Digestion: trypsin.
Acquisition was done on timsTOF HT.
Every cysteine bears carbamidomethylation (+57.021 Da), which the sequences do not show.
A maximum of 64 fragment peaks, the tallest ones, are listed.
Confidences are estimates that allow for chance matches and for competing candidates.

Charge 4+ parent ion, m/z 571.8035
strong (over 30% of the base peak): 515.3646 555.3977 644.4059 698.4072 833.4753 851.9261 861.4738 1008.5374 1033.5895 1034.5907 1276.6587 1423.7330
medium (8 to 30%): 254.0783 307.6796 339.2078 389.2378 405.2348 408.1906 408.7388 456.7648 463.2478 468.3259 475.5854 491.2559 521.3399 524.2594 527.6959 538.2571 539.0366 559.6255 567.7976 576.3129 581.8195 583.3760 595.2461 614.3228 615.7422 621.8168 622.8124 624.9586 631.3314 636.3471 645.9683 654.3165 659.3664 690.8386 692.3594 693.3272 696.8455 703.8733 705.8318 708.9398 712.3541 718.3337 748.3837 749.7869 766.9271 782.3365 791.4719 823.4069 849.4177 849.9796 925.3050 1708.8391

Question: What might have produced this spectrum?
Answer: KLDILDYFNENQFEVLKR
Chance of being right: 0.99

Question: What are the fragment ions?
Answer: 515.3646 -> y4+ | 644.4059 -> y5+ | 791.4719 -> y6+ | 1033.5895 -> y8+ | 581.8195 -> y9++ | 1276.6587 -> y10+ | 1423.7330 -> y11+ | 583.3760 -> b5+ | 698.4072 -> b6+ | 861.4738 -> b7+ | 1008.5374 -> b8+ | 339.2078 -> b3-H2O+ | 833.4753 -> a7+

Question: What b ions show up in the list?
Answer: b5, b6, b7 and b8.

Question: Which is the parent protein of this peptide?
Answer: UDP-N-acetylmuramate--L-alanine ligase (murC, A0A3M7LDV2), residues 83 to 100.